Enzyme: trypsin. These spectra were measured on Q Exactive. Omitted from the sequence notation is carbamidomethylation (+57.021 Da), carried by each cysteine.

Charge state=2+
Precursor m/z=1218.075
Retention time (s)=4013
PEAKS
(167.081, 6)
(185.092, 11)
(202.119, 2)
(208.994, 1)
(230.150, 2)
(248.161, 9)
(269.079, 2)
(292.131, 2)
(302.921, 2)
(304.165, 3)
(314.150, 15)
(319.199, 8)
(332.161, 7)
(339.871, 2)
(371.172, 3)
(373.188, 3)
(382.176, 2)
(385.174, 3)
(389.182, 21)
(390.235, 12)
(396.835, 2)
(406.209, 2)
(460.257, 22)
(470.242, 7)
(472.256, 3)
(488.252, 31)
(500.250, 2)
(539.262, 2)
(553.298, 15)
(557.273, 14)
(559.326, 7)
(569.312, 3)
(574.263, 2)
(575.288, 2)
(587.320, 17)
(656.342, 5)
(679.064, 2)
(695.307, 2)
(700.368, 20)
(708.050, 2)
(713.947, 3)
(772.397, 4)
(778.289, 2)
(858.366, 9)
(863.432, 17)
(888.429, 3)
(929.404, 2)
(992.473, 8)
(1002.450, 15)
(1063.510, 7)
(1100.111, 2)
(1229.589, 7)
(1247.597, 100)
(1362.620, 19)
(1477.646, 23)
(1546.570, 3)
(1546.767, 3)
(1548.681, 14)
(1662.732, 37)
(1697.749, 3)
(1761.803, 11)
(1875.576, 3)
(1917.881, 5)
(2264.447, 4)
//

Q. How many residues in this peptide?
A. Peptide length = 23 residues.

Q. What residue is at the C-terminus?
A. Residue: lysine (K).

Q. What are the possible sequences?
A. SVPSFGVVNADDPSAEYFYAATK [98%]

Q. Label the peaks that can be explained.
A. y2 248.161 | y3 319.199 | y4 390.235 | y5 553.298 | y6 700.368 | y7 863.432 | y8 992.473 | y9 1063.510 | y11 1247.597 | y12 1362.620 | y13 1477.646 | y14 1548.681 | y15 1662.732 | y16 1761.803 | y18 1917.881 | b6 575.288 | y2-H2O 230.150 | y11-H2O 1229.589 | b5-H2O 500.250 | b6-H2O 557.273 | b7-H2O 656.342 | internal PS-H2O 167.081 | internal PS 185.092 | internal SFG 292.131 | internal FGV 304.165 | internal PSF-H2O 314.150 | internal PSF 332.161 | internal FYA 382.176 | internal PSAE 385.174 | internal PSFG 389.182 | internal PSFGV 488.252 | internal PSFGVV 587.320 | internal PSAEYF 695.307